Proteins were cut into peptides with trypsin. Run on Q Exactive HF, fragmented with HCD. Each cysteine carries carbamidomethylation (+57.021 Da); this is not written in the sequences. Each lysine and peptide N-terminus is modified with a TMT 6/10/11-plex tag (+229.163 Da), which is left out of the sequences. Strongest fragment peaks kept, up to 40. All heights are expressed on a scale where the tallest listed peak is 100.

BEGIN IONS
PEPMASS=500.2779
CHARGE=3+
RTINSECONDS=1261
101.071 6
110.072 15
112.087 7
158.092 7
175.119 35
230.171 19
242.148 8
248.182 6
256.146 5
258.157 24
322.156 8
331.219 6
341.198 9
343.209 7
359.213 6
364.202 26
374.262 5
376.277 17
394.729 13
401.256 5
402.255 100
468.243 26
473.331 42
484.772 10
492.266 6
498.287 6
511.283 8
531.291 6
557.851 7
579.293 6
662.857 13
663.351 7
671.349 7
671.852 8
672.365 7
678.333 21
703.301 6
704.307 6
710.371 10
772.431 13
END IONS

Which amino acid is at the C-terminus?
R (arginine).

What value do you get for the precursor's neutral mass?
The value is 1497.812 Da, the product of (m/z − 1.00728) and 3.

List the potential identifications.
* ERPDLQLQDR	confident, 99%

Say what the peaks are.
{"Imm-Q": 101.071, "Imm-R-NH3": 112.087, "y1-NH3": 158.092, "y1": 175.119, "cleaved tag": 230.171, "a1": 331.219, "b1": 359.213, "b4++": 364.202, "b6++": 484.772, "b2-NH3": 498.287, "y4": 531.291, "b9++": 662.857, "b4-NH3": 710.371, "y6": 772.431}